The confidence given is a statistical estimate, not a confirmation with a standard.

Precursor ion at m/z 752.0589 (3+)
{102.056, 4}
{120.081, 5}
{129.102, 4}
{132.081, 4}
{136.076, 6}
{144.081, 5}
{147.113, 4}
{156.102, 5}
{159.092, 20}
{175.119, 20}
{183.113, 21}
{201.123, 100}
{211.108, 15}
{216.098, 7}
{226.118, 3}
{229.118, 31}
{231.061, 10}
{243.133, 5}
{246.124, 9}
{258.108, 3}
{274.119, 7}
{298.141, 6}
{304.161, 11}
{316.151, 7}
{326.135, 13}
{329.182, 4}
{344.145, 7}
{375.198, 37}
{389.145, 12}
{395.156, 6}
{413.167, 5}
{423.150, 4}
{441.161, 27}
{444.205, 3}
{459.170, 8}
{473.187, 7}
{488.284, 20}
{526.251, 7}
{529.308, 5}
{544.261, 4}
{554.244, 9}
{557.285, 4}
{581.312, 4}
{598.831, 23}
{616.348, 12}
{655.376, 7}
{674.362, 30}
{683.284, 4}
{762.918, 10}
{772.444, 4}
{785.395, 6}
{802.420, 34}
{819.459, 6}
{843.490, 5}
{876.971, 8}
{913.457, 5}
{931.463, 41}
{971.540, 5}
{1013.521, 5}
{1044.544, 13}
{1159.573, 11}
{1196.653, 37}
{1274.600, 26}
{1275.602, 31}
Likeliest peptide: DISWDLTNLPQQARPPFQK, 0.99
Modified residues: none
Molecular formula: C102H156N28O30
Calculated monoisotopic mass: 2253.1542 Da
Mass error: +0.3 ppm
Share of listed intensity explained: 41%
Cleavages seen: 12 of 18
Protein: 4-galactosyl-N-acetylglucosaminide 3-alpha-L-fucosyltransferase 9 (Fut9, O88819)
Residues: 112-130
Measured neutral mass: 2253.155 Da
Peak annotations: 120.081 -> F immonium | 129.102 -> y1-H2O | 147.113 -> y1 | 159.092 -> W immonium | 201.123 -> a2 | 211.108 -> b2-H2O | 229.118 -> b2 | 298.141 -> b3-H2O | 316.151 -> b3 | 329.182 -> internal LTN | 389.145 -> internal SWD | 581.312 -> internal PQQAR | 598.831 -> y10++ | 616.348 -> y5 | 655.376 -> y11++ | 762.918 -> y13++ | 772.444 -> y6 | 819.459 -> y14++ | 843.490 -> y7 | 876.971 -> y15++ | 971.540 -> y8 | 1013.521 -> y17++ | 1196.653 -> y10
Another precursor seems to contribute: EVDDLEQWIAER (2+, m/z 751.86): 175.119 -> y1 | 304.161 -> y2 | 344.145 -> b3 | 375.198 -> y3 | 459.170 -> b4 | 488.284 -> y4 | 674.362 -> y5 | 802.420 -> y6 | 931.463 -> y7 | 1044.544 -> y8 | 1159.573 -> y9 | 1274.600 -> y10

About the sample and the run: organism=Mus musculus. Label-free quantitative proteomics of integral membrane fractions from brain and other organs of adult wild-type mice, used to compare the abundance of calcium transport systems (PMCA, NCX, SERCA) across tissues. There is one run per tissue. Conditions of this sample: genotype: wild type; material: kidney; extract: integral membrane fraction (carbonate-extracted); time: adult. Peptides were generated by digestion with trypsin.